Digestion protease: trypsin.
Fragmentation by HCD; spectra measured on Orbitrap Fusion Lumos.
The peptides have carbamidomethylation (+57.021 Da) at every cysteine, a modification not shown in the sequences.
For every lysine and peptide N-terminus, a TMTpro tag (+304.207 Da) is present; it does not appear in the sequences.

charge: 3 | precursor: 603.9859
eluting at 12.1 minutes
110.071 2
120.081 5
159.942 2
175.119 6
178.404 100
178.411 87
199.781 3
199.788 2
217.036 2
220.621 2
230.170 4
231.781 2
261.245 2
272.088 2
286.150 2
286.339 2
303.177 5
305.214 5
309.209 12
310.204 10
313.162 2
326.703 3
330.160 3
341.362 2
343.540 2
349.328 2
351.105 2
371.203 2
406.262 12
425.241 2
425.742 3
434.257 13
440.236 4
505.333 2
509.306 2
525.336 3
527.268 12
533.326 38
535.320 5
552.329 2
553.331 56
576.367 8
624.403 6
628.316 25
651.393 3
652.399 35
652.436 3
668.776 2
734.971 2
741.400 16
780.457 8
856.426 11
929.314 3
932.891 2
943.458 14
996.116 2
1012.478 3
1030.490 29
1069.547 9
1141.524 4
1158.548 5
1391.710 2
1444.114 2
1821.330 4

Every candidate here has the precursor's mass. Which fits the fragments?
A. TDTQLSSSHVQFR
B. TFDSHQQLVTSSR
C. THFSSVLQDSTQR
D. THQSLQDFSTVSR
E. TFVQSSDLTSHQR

E
Looking at matched b and y ions, we get 2 for A, 3 for B, 3 for C, 2 for D and 17 for E.

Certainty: firm, 99%
Peak annotations: [(553.331, "b(2)+"), (652.399, "b(3)+"), (1030.490, "y(9)+"), (628.316, "y(5)+"), (741.400, "y(6)+"), (943.458, "y(8)+"), (406.262, "b(1)+"), (527.268, "y(4)+"), (856.426, "y(7)+"), (1069.547, "b(7)+"), (780.457, "b(4)+"), (624.403, "a(3)+"), (175.119, "y(1)+"), (535.320, "b(2)-H2O+"), (303.177, "y(2)+"), (305.214, "tag ion"), (1158.548, "y(10)+"), (120.081, "imm F"), (440.236, "y(3)+"), (1141.524, "y(10)-NH3+"), (525.336, "a(2)+"), (1012.478, "y(9)-H2O+"), (110.071, "imm H"), (286.150, "y(2)-NH3+"), (371.203, "y(6)++"), (220.621, "y(3)++")]